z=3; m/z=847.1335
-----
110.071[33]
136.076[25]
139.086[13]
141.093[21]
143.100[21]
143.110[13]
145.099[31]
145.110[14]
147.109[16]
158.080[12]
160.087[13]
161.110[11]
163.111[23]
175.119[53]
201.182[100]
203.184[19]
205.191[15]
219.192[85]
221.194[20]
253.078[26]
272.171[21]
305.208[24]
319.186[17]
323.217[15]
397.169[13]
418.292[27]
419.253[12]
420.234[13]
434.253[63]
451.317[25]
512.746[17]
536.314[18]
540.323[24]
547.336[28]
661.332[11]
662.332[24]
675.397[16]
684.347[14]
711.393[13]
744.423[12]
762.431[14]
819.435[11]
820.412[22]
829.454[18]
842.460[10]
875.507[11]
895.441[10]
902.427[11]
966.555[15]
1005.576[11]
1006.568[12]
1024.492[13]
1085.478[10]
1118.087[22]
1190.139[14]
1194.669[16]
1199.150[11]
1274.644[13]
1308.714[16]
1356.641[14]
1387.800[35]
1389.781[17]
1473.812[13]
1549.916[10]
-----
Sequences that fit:
1) (+304.21)-EIQSLNELNDIEETK(+304.21)R (0.99)
Formula: C94[13C]14H183N29[15N]2O38 | Theoretical neutral mass: 2538.3751 Da | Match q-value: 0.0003 | Source protein: Putative 4-coumarate--CoA ligase 1 (C7M84_008621, A0A423T944) | Precursor neutral mass: 2538.379 Da
Fragment matches: 175.12 is y1; 419.25 is y4^2; 966.56 is y5; 540.32 is y6^2; 1194.67 is y7; 1308.71 is y8; 711.39 is y9^2; 434.25 is b1; 547.34 is b2; 675.40 is b3; 762.43 is b4; 875.51 is b5; 744.42 is b4-H2O

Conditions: In terms of species, the sample is from Penaeus vannamei. Sample conditions: material: hepatopancreas; treatment: white spot syndrome virus infection; time: 12 h post infection. The protease used was trypsin. Recorded on Q Exactive HF.